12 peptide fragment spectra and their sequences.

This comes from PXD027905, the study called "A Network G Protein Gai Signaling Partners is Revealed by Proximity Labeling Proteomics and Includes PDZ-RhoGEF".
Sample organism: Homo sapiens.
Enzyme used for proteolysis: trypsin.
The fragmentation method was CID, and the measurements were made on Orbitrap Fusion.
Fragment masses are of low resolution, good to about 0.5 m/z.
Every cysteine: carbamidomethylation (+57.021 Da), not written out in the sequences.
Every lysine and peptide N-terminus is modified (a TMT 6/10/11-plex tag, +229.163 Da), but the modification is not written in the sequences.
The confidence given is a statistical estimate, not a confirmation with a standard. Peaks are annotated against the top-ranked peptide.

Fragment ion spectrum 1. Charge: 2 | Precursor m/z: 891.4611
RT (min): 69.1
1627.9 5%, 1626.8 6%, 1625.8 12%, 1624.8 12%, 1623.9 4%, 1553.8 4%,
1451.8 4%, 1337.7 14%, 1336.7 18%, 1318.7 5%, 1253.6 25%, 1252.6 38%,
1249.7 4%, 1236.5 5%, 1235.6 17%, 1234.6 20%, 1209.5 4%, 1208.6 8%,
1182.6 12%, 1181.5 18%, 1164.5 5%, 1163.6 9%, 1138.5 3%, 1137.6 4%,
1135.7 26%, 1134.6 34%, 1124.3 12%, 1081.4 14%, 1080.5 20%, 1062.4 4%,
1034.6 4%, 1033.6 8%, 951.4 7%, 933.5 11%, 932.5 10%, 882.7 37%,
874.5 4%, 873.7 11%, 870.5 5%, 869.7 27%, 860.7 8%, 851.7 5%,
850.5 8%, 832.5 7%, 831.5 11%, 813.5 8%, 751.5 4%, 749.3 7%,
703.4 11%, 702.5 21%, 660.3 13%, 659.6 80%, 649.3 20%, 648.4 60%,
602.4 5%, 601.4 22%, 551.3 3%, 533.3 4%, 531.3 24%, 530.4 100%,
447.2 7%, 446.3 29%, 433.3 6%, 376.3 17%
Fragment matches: 376.3 -> y1 +K; 433.3 -> y2 +G; 530.4 -> y3 +P; 601.4 -> y4 +A; 702.5 -> y5 +T; 831.5 -> y6 +E; 932.5 -> y7 +T; 1033.6 -> y8 +T; 1134.6 -> y9 +T; 1249.7 -> y10 +D; 1336.7 -> y11 +S; 1451.8 -> y12 +D; 446.3 -> b2 +TD; 533.3 -> b3 +S; 648.4 -> b4 +D; 749.3 -> b5 +T; 850.5 -> b6 +T; 951.4 -> b7 +T; 1080.5 -> b8 +E; 1181.5 -> b9 +T; 1252.6 -> b10 +A; 813.5 -> y6-H2O; 1318.7 -> y11-H2O; 933.5 -> b7-H2O; 1062.4 -> b8-H2O; 1163.6 -> b9-H2O; 1234.6 -> b10-H2O; 882.7 -> parent-H2O(2+); 447.2 -> b2 isotope; 531.3 -> y3 isotope; 602.4 -> y4 isotope; 649.3 -> b4 isotope; 703.4 -> y5 isotope; 851.7 -> b6 isotope; 1034.6 -> y8 isotope; 1081.4 -> b8 isotope; 1135.7 -> y9 isotope; 1182.6 -> b9 isotope; 1235.6 -> b10-H2O isotope; 1253.6 -> b10 isotope; 1337.7 -> y11 isotope
Likeliest peptide: TDSDTTTETAPGK (very high)
Monoisotopic mass: 1780.9096 Da
Precursor mass error: -1.1 ppm
Order not shown by the fragments: none

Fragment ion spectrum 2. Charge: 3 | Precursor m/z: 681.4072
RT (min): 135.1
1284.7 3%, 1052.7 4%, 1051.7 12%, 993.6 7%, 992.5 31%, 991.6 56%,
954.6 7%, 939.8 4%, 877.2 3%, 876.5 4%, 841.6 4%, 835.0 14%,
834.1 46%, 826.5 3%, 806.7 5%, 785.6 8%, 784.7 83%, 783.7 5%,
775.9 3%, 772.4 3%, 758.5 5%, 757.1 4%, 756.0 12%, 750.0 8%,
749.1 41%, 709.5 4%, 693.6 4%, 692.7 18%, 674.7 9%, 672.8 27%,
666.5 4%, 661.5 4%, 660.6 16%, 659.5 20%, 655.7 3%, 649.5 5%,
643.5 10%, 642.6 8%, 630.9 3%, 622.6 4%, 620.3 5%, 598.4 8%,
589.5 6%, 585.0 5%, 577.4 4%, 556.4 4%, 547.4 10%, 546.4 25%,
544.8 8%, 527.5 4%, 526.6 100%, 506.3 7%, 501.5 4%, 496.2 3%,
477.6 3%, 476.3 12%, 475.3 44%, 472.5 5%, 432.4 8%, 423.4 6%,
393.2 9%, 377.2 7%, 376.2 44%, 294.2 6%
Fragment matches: 376.2 -> y1 +K; 475.3 -> y2 +V; 546.4 -> y3 +A; 659.5 -> y4 +L; 758.5 -> y5 +V; 954.6 -> y7 +PV; 1051.7 -> y8 +P; 526.6 -> y8(2+); 620.3 -> b4; 432.4 -> b6(2+) +NE; 991.6 -> b7 +Q; 544.8 -> b8(2+) +P; 1284.7 -> b10 +PV; 692.7 -> b11(2+) +V; 749.1 -> b12(2+) +L; 784.7 -> b13(2+) +A; 834.1 -> b14(2+) +V; 476.3 -> y2 isotope; 547.4 -> y3 isotope; 992.5 -> b7 isotope; 1052.7 -> y8 isotope
Likeliest peptide: FSGVNEQPPVVLAVK (very high)
Monoisotopic mass: 2041.1978 Da
Precursor mass error: +1.0 ppm
Order not shown by the fragments: F1-V4, N5-E6, P9-V10

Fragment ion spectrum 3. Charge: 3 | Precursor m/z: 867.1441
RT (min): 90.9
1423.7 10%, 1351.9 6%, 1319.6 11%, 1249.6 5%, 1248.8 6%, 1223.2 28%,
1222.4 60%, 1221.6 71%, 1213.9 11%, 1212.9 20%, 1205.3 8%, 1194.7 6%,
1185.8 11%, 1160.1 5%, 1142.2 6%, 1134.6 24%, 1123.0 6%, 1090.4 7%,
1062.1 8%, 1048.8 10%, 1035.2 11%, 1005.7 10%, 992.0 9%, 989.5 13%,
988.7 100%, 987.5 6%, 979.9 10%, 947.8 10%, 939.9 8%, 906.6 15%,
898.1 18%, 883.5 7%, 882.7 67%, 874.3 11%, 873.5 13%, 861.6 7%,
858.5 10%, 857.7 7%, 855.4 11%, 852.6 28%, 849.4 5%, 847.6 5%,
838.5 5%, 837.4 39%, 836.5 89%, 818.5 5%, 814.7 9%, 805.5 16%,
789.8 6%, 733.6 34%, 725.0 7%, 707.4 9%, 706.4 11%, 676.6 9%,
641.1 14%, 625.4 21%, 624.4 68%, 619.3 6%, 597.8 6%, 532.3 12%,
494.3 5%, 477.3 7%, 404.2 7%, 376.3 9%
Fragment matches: 376.3 -> y1 +K; 477.3 -> y2 +T; 624.4 -> y3 +F; 836.5 -> y5 +PD; 641.1 -> y7(2+) +SK; 1351.9 -> y8 +A; 676.6 -> y8(2+); 733.6 -> y9(2+) +N; 847.6 -> y11(2+) +VE; 898.1 -> y12(2+) +T; 947.8 -> y13(2+) +V; 1142.2 -> y17(2+); 404.2 -> b2 +SS; 532.3 -> b3 +Q; 619.3 -> b4 +S; 706.4 -> b5 +S; 805.5 -> b6 +V; 906.6 -> b7 +T; 1005.7 -> b8 +V; 1134.6 -> b9 +E; 1319.6 -> b11 +NA; 882.7 -> b13(2+) +SK; 988.7 -> b15(2+) +PD; 1062.1 -> b16(2+) +F; 818.5 -> y5-H2O; 987.5 -> b8-H2O; 873.5 -> b13-H2O(2+); 625.4 -> y3 isotope; 837.4 -> y5 isotope
Likeliest peptide: SSQSSVTVENASKPDFTK (very high)
Monoisotopic mass: 2598.4109 Da
Precursor mass error: -0.2 ppm
Order not shown by the fragments: S12-K13, P14-D15

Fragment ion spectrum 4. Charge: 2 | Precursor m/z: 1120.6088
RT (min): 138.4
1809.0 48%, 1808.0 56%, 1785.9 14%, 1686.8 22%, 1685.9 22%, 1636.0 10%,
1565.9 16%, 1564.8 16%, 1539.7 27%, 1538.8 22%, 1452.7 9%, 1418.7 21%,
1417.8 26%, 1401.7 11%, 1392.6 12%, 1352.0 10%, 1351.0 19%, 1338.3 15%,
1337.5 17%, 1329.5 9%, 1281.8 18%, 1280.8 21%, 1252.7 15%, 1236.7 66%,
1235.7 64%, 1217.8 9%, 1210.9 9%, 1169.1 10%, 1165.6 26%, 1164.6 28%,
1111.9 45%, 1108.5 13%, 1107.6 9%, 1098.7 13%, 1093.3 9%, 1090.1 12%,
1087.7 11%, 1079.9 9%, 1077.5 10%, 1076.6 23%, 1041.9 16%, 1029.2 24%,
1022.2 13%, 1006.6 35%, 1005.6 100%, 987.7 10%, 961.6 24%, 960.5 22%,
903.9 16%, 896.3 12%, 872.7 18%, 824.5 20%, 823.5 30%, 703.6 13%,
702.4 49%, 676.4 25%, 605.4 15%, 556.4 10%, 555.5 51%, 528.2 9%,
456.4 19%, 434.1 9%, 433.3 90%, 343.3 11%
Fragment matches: 433.3 -> y2 +GK; 605.4 -> y4 +GD; 676.4 -> y5 +A; 823.5 -> y6 +F; 960.5 -> y7 +H; 1107.6 -> y8 +F; 1164.6 -> y9 +G; 1235.7 -> y10 +A; 1538.8 -> y13 +STD; 1685.9 -> y14 +F; 343.3 -> b1 +L; 456.4 -> b2 +L; 555.5 -> b3 +V; 702.4 -> b4 +F; 1005.6 -> b7 +STD; 1076.6 -> b8 +A; 1280.8 -> b10 +GF; 1417.8 -> b11 +H; 1564.8 -> b12 +F; 1636.0 -> b13 +A; 1808.0 -> b15 +GD; 872.7 -> b6-H2O; 987.7 -> b7-H2O; 1111.9 -> parent-H2O(2+); 434.1 -> y2 isotope; 556.4 -> b3 isotope; 703.6 -> b4 isotope; 824.5 -> y6 isotope; 1006.6 -> b7 isotope; 1077.5 -> b8 isotope; 1165.6 -> y9 isotope; 1281.8 -> b10 isotope; 1418.7 -> b11 isotope; 1565.9 -> b12 isotope; 1686.8 -> y14 isotope; 1809.0 -> b15 isotope
Likeliest peptide: LLVFSTDAGFHFAGDGK (very high)
Monoisotopic mass: 2239.2043 Da
Precursor mass error: -0.6 ppm
Order not shown by the fragments: S5-D7, G14-D15, G16-K17

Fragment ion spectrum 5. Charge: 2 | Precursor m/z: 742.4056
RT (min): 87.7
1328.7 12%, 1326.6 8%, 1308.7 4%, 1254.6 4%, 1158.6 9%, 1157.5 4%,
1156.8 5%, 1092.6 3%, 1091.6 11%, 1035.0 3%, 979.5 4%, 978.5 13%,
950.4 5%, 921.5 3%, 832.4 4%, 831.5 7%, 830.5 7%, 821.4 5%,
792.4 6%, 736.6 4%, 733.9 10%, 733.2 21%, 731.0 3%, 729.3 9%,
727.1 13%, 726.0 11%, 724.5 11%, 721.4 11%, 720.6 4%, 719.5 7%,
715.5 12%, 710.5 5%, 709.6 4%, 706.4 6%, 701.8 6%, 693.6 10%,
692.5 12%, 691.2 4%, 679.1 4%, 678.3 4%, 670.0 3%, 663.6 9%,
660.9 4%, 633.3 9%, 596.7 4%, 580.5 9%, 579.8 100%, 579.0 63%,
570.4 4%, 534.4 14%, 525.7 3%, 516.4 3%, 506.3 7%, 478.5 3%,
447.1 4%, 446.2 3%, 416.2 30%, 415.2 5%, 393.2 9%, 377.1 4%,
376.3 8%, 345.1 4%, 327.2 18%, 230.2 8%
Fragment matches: 376.3 -> y1 +K; 534.4 -> y3 +SA; 663.6 -> y4 +E; 792.4 -> y5 +E; 921.5 -> y6 +E; 978.5 -> y7 +G; 1091.6 -> y8 +I; 393.2 -> b1 +Y; 506.3 -> b2 +I; 692.5 -> b4 +GE; 821.4 -> b5 +E; 950.4 -> b6 +E; 516.4 -> y3-H2O; 733.2 -> parent-H2O(2+); 979.5 -> y7 isotope; 1092.6 -> y8 isotope
Likeliest peptide: YIGEEESAK (very high)
Monoisotopic mass: 1482.7972 Da
Precursor mass error: -0.4 ppm
Order not shown by the fragments: S7-A8

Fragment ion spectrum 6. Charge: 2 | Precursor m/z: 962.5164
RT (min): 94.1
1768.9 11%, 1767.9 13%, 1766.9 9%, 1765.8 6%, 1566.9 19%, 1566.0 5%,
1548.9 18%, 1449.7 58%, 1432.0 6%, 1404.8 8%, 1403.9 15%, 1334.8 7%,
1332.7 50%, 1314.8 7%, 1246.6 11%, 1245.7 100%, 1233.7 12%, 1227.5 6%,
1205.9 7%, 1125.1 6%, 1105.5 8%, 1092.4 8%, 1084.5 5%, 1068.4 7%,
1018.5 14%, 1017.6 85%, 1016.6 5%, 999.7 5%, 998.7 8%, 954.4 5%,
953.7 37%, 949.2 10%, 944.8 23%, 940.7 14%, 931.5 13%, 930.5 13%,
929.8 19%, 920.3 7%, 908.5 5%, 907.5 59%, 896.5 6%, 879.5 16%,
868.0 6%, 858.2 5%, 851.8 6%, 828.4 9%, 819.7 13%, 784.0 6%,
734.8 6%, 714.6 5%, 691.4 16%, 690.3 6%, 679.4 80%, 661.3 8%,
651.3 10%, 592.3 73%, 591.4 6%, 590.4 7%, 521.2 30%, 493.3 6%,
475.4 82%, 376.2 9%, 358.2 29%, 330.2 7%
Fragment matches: 376.2 -> y1 +K; 475.4 -> y2 +V; 590.4 -> y3 +D; 691.4 -> y4 +T; 1017.6 -> y7 +PTQ; 1245.7 -> y9 +PM; 1332.7 -> y10 +S; 1403.9 -> y11 +A; 1566.9 -> y12 +Y; 784.0 -> y12(2+); 358.2 -> b1 +Q; 521.2 -> b2 +Y; 592.3 -> b3 +A; 679.4 -> b4 +S; 907.5 -> b6 +PM; 1105.5 -> b8 +PT; 1233.7 -> b9 +Q; 1334.8 -> b10 +T; 1449.7 -> b11 +D; 1548.9 -> b12 +V; 1314.8 -> y10-H2O; 661.3 -> b4-H2O; 330.2 -> a1; 493.3 -> a2; 651.3 -> a4; 879.5 -> a6; 953.7 -> parent-H2O(2+); 908.5 -> b6 isotope; 1018.5 -> y7 isotope; 1246.6 -> y9 isotope; 1404.8 -> y11 isotope
Likeliest peptide: QYASPMPTQTDVK (very high)
Monoisotopic mass: 1923.0177 Da
Precursor mass error: +0.3 ppm
Order not shown by the fragments: P5-M6, P7-T8

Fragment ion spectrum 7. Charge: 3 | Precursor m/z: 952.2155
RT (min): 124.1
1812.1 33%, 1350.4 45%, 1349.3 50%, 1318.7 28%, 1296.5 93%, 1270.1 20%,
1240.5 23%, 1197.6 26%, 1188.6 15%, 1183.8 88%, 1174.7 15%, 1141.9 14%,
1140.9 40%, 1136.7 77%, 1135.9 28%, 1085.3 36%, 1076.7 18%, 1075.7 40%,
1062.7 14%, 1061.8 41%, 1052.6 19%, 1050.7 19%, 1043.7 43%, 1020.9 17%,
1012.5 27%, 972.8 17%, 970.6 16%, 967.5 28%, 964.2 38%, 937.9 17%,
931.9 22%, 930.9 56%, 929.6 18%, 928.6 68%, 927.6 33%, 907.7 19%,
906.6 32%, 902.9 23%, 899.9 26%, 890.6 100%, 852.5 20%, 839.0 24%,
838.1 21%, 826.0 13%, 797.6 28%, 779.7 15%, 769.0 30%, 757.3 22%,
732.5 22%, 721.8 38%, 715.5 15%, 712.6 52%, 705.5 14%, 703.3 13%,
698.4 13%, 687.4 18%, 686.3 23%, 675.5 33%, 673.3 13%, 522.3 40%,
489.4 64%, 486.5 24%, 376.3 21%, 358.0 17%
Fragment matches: 376.3 -> y1 +K; 489.4 -> y2 +L; 732.5 -> y4 +QD; 928.6 -> y6 +PV; 1075.7 -> y7 +F; 1318.7 -> y10 +GGE; 1812.1 -> y15; 906.6 -> y15(2+); 1085.3 -> y16(2+) +K; 686.3 -> b4; 1043.7 -> b5 +K; 522.3 -> b5(2+); 1140.9 -> b6 +P; 712.6 -> b9(2+) +GPE; 769.0 -> b10(2+) +L; 797.6 -> b11(2+) +G; 826.0 -> b12(2+) +G; 890.6 -> b13(2+) +E; 964.2 -> b14(2+) +F; 1012.5 -> b15(2+) +P; 1183.8 -> b18(2+) +VQD; 715.5 -> y4-NH3; 1174.7 -> b18-H2O(2+); 1240.5 -> b19(2+) or y19-H2O(2+); 929.6 -> y6 isotope; 1076.7 -> y7 isotope
Likeliest peptide: QQSIKPGPELGGEFPVQDLK (very high)
Monoisotopic mass: 2853.6209 Da
Precursor mass error: +1.3 ppm
Order not shown by the fragments: Q1-I4, G7-E9, Q17-D18

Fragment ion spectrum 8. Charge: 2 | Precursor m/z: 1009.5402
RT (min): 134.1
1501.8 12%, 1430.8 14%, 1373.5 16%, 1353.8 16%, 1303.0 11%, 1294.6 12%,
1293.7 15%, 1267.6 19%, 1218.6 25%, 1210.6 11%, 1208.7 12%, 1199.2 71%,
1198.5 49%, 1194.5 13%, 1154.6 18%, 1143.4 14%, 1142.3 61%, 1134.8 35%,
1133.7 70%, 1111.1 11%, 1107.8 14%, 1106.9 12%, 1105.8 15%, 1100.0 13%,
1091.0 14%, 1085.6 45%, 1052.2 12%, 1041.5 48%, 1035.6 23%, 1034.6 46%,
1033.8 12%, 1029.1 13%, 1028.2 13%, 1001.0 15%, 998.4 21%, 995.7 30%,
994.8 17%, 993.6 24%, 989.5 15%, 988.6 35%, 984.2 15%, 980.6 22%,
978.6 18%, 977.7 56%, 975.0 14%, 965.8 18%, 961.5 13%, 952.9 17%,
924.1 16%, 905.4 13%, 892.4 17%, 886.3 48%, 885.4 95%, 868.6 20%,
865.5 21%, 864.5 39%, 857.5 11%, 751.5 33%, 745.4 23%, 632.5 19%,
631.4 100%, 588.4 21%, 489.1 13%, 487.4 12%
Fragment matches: 885.4 -> y8; 1041.5 -> y10 +GV; 1154.6 -> y11 +L; 1267.6 -> y12 +L; 1430.8 -> y13 +Y; 1501.8 -> y14 +A; 588.4 -> b4; 864.5 -> b6 +YL; 977.7 -> b7 +L; 1034.6 -> b8 +G; 1133.7 -> b9 +V; 751.5 -> b5 or y14(2+); 865.5 -> b6 isotope; 886.3 -> y8 isotope; 978.6 -> b7 isotope; 1035.6 -> b8 isotope; 1134.8 -> b9 isotope
Likeliest peptide: LSSAYLLGVPGSEQPDR (high)
Monoisotopic mass: 2017.0683 Da
Precursor mass error: -1.2 ppm
Order not shown by the fragments: L1-S3, P10-R17

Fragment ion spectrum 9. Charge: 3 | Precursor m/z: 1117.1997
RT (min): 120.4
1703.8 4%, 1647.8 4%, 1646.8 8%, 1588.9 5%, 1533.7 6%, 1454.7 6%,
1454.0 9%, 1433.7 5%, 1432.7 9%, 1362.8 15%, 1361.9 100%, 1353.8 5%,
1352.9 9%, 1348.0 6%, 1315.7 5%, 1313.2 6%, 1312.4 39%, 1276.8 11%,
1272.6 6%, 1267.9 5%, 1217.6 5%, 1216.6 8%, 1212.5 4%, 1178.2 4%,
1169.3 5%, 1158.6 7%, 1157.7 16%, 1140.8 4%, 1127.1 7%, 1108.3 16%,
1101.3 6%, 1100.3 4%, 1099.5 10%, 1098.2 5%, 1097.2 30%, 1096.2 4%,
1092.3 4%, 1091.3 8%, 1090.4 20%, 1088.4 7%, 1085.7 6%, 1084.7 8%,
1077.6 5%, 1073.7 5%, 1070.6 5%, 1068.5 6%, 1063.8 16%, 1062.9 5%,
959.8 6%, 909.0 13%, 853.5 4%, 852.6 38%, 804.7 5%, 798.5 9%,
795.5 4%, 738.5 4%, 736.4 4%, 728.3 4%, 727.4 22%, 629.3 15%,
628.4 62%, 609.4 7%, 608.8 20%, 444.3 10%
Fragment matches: 444.3 -> y4; 628.4 -> y6 +PS; 727.4 -> y7 +V; 798.5 -> y8 +A; 1070.6 -> y11 +GSQ; 1157.7 -> y12 +S; 1272.6 -> y13 +D; 1432.7 -> y14 +C; 1533.7 -> y15 +T; 1646.8 -> y16 +L; 1216.6 -> b9; 608.8 -> b9(2+); 1315.7 -> b10 +V; 738.5 -> b11(2+) +C; 1588.9 -> b12 +I; 1703.8 -> b13 +D; 852.6 -> b13(2+); 909.0 -> b14(2+) +L; 1097.2 -> b17(2+) +TCD; 1169.3 -> b19(2+) +SG; 1212.5 -> b20(2+) +S; 1276.8 -> b21(2+) +Q; 1312.4 -> b22(2+) +A; 1361.9 -> b23(2+) +V; 1352.9 -> b23-H2O(2+); 1454.0 -> b25(2+) or y27(2+); 629.3 -> y6 isotope; 728.3 -> y7 isotope; 1158.6 -> y12 isotope; 1217.6 -> b9 isotope; 1433.7 -> y14 isotope; 1647.8 -> y16 isotope
Likeliest peptide: GREETVAEDVCIDLTCDSGSQAVPSPATR (very high)
Monoisotopic mass: 3348.5765 Da
Precursor mass error: +0.2 ppm
Order not shown by the fragments: G1-D9, P24-S25, P26-R29

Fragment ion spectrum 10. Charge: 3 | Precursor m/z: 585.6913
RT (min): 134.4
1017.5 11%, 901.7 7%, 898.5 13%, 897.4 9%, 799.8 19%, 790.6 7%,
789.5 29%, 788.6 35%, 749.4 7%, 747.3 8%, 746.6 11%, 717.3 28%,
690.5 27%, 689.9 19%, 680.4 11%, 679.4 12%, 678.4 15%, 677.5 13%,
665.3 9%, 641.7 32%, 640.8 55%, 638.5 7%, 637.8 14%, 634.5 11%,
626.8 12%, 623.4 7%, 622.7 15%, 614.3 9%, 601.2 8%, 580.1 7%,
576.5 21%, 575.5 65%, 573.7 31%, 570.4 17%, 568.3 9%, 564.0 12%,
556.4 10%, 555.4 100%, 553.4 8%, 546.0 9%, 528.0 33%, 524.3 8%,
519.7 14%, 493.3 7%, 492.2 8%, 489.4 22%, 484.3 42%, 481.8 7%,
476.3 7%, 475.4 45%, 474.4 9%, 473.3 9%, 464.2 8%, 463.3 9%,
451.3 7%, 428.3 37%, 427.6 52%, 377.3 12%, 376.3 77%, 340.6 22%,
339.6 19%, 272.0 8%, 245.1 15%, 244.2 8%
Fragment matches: 376.3 -> y1 +K; 475.4 -> y2 +V; 788.6 -> y5 +SLL; 901.7 -> y6 +I; 451.3 -> y6(2+); 717.3 -> b4; 484.3 -> b6(2+) +HI; 528.0 -> b7(2+) +S; 690.5 -> b10(2+) +LLV; 570.4 -> y3-H2O; 427.6 -> b5(2+) or y9(3+); 640.8 -> b9(2+) or y9(2+); 377.3 -> y1 isotope
Likeliest peptide: DMLQHISLLVK (very high)
Monoisotopic mass: 1754.0530 Da
Precursor mass error: -0.5 ppm
Order not shown by the fragments: D1-Q4

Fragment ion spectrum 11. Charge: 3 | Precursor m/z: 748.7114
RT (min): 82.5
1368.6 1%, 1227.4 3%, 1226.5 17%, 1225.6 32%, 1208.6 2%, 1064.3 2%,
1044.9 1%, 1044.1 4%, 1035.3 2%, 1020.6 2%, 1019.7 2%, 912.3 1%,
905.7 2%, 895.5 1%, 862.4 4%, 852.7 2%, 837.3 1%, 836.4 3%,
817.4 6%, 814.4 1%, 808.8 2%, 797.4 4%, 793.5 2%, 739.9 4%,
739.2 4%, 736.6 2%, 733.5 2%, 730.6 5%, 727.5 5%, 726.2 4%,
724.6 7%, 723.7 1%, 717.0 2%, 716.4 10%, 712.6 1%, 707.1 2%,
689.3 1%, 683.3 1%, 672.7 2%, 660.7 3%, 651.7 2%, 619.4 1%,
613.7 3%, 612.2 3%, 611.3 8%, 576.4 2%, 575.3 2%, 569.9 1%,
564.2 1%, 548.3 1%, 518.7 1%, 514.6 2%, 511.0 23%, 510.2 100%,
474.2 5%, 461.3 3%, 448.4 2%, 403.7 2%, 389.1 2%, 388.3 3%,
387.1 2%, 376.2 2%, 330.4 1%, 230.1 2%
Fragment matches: 611.3 -> y5; 726.2 -> y6 +D; 797.4 -> y7 +A; 1225.6 -> y11; 510.2 -> b5(2+); 724.6 -> b9(2+); 817.4 -> b11(2+) +AD; 612.2 -> y5 isotope; 1226.5 -> y11 isotope
Likeliest peptide: GKYPDPSEDADSSYVR (high)
Monoisotopic mass: 2243.1112 Da
Precursor mass error: +0.5 ppm
Order not shown by the fragments: G1-D5, P6-D9, S12-R16

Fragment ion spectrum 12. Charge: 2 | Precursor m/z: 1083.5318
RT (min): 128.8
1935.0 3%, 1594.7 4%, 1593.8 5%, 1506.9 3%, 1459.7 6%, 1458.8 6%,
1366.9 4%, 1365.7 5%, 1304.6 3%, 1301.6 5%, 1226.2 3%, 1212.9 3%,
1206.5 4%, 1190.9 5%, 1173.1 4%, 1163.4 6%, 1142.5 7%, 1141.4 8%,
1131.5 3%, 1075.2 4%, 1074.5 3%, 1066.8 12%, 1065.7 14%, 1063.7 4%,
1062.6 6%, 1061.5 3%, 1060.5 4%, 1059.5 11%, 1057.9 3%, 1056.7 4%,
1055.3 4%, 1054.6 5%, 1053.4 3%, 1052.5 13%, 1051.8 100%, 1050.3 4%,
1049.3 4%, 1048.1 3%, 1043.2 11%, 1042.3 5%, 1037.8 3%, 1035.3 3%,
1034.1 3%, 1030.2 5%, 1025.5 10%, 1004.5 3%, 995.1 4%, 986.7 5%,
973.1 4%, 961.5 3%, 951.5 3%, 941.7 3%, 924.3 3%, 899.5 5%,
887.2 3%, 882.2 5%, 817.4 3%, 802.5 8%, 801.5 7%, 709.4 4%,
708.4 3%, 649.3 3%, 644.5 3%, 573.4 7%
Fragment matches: 573.4 -> y5; 801.5 -> y7 +LD; 1458.8 -> y13; 708.4 -> b4; 1025.5 -> b7 +PGY; 1365.7 -> b10 +PQD; 1593.8 -> b12 +LD; 1935.0 -> b15 +IID; 899.5 -> y8-NH3; 1459.7 -> y13 isotope; 1594.7 -> b12 isotope
Likeliest peptide: ETM(ox)TPGYPQDLDIIDGR (high)
Monoisotopic mass: 2165.0513 Da
Precursor mass error: -1.1 ppm
Order not shown by the fragments: E1-T4, P5-Y7, P8-D10, L11-D12, I13-D15, G16-R17